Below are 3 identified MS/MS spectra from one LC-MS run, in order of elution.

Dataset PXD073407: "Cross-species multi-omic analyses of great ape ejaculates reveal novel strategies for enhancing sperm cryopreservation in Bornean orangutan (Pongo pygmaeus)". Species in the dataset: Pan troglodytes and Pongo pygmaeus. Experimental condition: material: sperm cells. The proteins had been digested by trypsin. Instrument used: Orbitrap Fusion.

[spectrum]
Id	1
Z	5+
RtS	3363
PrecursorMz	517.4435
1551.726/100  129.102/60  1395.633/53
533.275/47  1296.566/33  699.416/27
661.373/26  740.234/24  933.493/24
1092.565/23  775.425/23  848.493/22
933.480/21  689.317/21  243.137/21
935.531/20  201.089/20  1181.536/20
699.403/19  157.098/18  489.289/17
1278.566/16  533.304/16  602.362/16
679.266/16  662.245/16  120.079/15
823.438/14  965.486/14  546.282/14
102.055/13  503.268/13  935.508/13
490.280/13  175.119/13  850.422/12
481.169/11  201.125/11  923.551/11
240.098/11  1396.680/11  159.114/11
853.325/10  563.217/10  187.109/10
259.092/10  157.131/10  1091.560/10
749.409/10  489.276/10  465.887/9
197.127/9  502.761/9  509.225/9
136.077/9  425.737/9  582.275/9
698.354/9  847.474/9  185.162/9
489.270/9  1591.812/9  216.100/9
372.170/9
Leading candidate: YSNDGAALAELEEQSASANKPNFR as its M+1 isotope
P(correct): 90%
Theoretical neutral mass: 2581.2045 Da
Annotation: 533.275 -> y4 | 661.373 -> y5 | 933.493 -> y8 | 1092.565 -> y10 isotope | 775.425 -> y6 | 679.266 -> b7 | 662.245 -> b7-NH3 | 120.079 -> immonium F | 546.282 -> y10++ | 102.055 -> immonium E | 175.119 -> y1 | 1091.560 -> y10 | 502.761 -> y9++ | 136.077 -> immonium Y

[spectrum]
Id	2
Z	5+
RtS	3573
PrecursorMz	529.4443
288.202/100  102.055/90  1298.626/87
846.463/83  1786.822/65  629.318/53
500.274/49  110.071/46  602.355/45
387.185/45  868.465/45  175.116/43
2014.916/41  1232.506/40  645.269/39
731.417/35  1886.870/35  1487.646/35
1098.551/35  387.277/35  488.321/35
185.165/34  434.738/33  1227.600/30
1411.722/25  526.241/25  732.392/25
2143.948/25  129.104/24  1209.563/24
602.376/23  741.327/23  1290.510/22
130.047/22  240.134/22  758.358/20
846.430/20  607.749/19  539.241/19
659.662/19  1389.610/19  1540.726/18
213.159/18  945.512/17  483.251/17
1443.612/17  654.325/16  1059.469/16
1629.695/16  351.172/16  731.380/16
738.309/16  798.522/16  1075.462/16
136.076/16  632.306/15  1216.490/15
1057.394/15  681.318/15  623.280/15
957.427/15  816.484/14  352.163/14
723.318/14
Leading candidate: KEELEEVAHELAETEHENTVLR with a calcium ion in place of two protons (+37.947 Da) (unlocalised)
P(correct): 90%
Annotation: 288.202 -> y2 | 102.055 -> immonium E | 1298.626 -> y11 | 1786.822 -> y15 | 629.318 -> b5 | 500.274 -> b4 | 110.071 -> immonium H | 602.355 -> y5 | 387.185 -> b3 | 868.465 -> y7 | 175.116 -> y1 | 2014.916 -> y17 | 1232.506 -> b10 | 731.417 -> y6 | 1098.551 -> y9 | 387.277 -> y3 | 488.321 -> y4 | 185.165 -> int. VL-CO | 434.738 -> y7++ | 1227.600 -> y10 | 1411.722 -> y12 | 2143.948 -> y18 | 1209.563 -> y10-H2O | 741.327 -> b6-NH3 | 240.134 -> b2-H2O | 758.358 -> b6 | 607.749 -> b10-H2O++ | 213.159 -> int. VL | 483.251 -> b4-NH3 | 1629.695 -> b14-NH3

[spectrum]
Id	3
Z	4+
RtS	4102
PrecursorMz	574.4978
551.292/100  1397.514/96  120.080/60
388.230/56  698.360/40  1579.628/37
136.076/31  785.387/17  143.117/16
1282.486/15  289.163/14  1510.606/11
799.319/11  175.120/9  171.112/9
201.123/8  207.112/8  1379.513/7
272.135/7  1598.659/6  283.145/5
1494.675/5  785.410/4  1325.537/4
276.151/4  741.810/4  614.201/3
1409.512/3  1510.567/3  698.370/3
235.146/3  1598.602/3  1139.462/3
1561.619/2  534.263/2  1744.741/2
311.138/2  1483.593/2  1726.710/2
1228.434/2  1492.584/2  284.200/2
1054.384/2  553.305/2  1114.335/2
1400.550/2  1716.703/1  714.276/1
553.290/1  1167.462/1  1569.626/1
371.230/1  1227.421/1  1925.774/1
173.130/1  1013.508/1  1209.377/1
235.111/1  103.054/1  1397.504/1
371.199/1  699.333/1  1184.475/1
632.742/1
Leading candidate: AVISPDGEC[+57.0215]SIDDLSFYVNR, carrying a calcium ion in place of two protons (+37.947 Da) at an undetermined site
P(correct): 90%
Annotation: 551.292 -> y4 | 1397.514 -> b13 | 120.080 -> immonium F | 388.230 -> y3 | 698.360 -> y5 | 1579.628 -> b15-H2O | 136.076 -> immonium Y | 785.387 -> y6 | 143.117 -> a2 | 1282.486 -> b12 | 289.163 -> y2 | 1510.606 -> b14 | 175.120 -> y1 | 171.112 -> b2 | 201.123 -> int. IS | 1379.513 -> b13-H2O | 272.135 -> y2-NH3 | 283.145 -> int. FY-CO | 276.151 -> y4++ | 534.263 -> y4-NH3 | 311.138 -> int. FY | 1726.710 -> b16-H2O | 1492.584 -> b14-H2O | 284.200 -> b3 | 1054.384 -> b10 | 1167.462 -> b11 | 371.230 -> b4 | 173.130 -> int. IS-CO | 1013.508 -> y8 | 371.199 -> y3-NH3